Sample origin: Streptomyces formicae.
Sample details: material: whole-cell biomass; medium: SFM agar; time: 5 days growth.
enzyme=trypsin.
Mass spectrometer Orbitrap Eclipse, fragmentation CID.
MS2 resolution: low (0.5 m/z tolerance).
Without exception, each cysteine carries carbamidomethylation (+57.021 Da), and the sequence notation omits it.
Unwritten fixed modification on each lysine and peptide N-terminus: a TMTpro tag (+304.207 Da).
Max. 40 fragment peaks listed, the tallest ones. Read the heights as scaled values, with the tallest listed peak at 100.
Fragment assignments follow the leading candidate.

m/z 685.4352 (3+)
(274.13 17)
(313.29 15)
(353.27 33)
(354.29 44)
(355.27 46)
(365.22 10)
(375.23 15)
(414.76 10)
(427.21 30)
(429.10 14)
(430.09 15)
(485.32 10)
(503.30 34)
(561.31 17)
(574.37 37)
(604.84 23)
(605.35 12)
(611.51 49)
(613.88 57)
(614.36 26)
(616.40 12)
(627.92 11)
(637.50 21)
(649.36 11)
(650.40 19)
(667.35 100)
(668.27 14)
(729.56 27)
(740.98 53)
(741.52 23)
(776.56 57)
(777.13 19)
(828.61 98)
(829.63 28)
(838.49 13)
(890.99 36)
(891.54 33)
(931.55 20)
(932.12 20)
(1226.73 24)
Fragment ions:
mz,ion
274.13,y2
375.23,y3
485.32,y4-H2O
503.30,y4
561.31,b8-H2O 2+
574.37,y5
604.84,y11-H2O 2+
613.88,y11 2+
616.40,b3
627.92,b9 2+
729.56,b4
740.98,b11 2+
776.56,b12 2+
828.61,b5
829.63,b5 isotope
890.99,b14 2+
931.55,b15-H2O 2+
1226.73,y11
Ranking:
1. VLVLVPTLDLLAQTVR (confidence 0.90)
Monoisotopic mass: 2053.2836 Da
Intensity explained: 50%
Source protein: Putative helicase (KY5_0001, A0A291Q0A6)
Measured neutral mass: 2053.284 Da
Residues the ladder does not order: V1-V3, P6-D9, V15-R16